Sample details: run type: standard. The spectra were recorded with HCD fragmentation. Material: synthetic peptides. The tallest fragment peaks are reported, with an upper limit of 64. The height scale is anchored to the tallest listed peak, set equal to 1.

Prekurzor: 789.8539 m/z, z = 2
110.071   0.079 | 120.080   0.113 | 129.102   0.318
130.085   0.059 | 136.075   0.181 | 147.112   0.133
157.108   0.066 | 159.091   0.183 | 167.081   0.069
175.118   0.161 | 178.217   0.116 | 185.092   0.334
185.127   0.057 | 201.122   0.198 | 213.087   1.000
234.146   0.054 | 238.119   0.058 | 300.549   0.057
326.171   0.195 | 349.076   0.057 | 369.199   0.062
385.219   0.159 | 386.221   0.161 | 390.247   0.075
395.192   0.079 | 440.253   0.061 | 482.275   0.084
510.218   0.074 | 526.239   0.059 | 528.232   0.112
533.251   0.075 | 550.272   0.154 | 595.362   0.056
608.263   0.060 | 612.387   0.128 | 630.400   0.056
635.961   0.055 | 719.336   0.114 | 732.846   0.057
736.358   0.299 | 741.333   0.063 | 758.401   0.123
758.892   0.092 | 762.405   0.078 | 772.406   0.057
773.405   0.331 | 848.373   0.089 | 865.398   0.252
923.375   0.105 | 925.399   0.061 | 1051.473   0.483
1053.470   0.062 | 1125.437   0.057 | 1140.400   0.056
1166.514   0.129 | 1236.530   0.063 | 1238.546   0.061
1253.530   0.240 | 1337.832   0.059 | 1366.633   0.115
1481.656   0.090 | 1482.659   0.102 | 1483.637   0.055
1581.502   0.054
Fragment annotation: 147.112 [y1 +K], 234.146 [y2 +S], 390.247 [y3 +R], 550.272 [y4 +C[Carbamidomethyl]], 736.358 [y5 +W], 865.398 [y6 +E], 1051.473 [y7 +W], 526.239 [y7(2+)], 1166.514 [y8 +D], 1253.530 [y9 +S], 1366.633 [y10 +L], 1481.656 [y11 +D], 741.333 [y11(2+)], 213.087 [b2 +PD], 326.171 [b3 +L], 528.232 [b5 +SD], 129.102 [y1-H2O], 130.085 [y1-NH3], 533.251 [y4-NH3], 719.336 [y5-NH3], 848.373 [y6-NH3], 1236.530 [y9-NH3], 395.192 [b4-H2O], 510.218 [b5-H2O], 185.092 [a2], 201.122 [LS internal], 159.091 [imm(W)], 1482.659 [y11 13C]
Likeliest peptide: PDLSDWEWC[Carbamidomethyl]RSK, 99%
PTMs: carbamidomethylation on C9
Calculated mass: 1577.6933 Da
Share of listed intensity explained: 62%
Bond coverage: 11 of 11
Precursor neutral mass: 1577.693 Da
Order not fixed by the main ion series: none